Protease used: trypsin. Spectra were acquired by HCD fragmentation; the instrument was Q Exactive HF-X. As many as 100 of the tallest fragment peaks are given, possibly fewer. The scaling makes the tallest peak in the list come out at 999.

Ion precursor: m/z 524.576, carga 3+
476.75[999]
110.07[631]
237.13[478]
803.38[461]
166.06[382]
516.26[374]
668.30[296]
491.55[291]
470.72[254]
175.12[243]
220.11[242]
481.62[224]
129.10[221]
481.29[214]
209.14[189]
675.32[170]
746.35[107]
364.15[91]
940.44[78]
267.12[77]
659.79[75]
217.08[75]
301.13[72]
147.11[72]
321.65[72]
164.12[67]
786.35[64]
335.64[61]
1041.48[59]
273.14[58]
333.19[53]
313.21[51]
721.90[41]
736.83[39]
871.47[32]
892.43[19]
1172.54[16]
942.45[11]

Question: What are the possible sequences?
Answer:
1. VHYMTHGANNNSAR [confident, 99%]

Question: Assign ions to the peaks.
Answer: y1 at 175.12 | y3 at 333.19 | y6 at 675.32 | y7 at 746.35 | y8 at 803.38 | y9 at 940.44 | y9^2 at 470.72 | y10 at 1041.48 | y12^2 at 668.30 | y13^2 at 736.83 | y13^3 at 491.55 | b2 at 237.13 | y8-17 at 786.35 | y12-17^2 at 659.79 | a2 at 209.14 | HY-28 internal at 273.14 | HY internal at 301.13 | imm(H) at 110.07